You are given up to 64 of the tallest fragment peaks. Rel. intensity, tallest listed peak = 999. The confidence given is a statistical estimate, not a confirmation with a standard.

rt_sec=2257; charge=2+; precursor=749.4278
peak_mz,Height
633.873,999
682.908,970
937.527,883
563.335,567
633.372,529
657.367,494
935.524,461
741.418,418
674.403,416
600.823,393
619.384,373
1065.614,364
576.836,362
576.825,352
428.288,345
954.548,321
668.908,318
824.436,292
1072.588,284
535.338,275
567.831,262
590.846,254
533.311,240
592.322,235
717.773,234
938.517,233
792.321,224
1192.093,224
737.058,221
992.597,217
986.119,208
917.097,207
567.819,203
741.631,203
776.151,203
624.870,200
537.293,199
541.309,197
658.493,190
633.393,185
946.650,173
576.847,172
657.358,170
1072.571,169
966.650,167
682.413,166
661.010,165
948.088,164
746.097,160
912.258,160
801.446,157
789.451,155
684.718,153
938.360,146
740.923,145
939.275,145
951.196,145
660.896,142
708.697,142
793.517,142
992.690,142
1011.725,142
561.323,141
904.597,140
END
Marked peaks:
561.323 → y5+
674.403 → y6+ +L
935.524 → y8+ +FN
1072.571 → y9+ +H
600.823 → y10++ +Q
657.367 → y11++ +L
563.335 → b5+
824.436 → b7+ +FN
937.527 → b8+ +L
1065.614 → b9+ +K
533.311 → b9++
576.825 → b10++ +S
633.372 → b11++ +L
682.908 → b12++ +V
567.819 → b10-H2O++
624.870 → b11-NH3++
535.338 → a5+
740.923 → p-NH3++
428.288 → int. KSLV
Ranking:
* AILQHFNLKSLVD (99%)
Mods: none | Elemental formula: C69H112N18O19 | Calculated monoisotopic mass: 1496.8351 Da | Share of listed intensity explained: 43% | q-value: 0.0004 | Protein: Cytochrome P450 2E1 (Cyp2e1, Q05421) | Organism: Mus musculus | Residues whose order the peaks leave open: A1-I2, F6-N7

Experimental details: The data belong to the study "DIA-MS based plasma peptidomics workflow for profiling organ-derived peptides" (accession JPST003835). Organism(s): Mus musculus. Sample details: material: liver; extract: endogenous peptide extract. The samples were not digested with a protease. Spectra from timsTOF HT.